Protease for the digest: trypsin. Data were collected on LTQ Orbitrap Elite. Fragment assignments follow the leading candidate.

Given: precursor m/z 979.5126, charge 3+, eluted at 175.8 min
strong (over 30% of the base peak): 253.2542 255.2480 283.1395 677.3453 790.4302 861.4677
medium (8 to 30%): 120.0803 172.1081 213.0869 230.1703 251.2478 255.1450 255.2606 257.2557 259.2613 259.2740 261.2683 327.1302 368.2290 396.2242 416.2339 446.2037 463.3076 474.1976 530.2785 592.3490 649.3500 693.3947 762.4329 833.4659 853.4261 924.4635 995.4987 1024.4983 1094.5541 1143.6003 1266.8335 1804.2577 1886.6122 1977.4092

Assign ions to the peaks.
463.3076 is y2, 592.3490 is y3, 693.3947 is y4, 853.4261 is y5, 924.4635 is y6, 995.4987 is y7, 416.2339 is b2, 530.2785 is b3, 677.3453 is b4, 790.4302 is b5, 861.4677 is b6, 1143.6003 is b9, 649.3500 is a4, 762.4329 is a5, 833.4659 is a6, 213.0869 is int(PD), 283.1395 is int(PGQ), 327.1302 is int(PDN), 396.2242 is int(PGQL), 474.1976 is int(PDNF), 120.0803 is Imm-F, 230.1703 is whole tag

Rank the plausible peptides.
* (tmt)-ADNFLAPGQLLPDNFVAAC(cam)TESK(tmt) (99%)

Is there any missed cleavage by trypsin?
None.

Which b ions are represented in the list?
b2, b3, b4, b5, b6 and b9.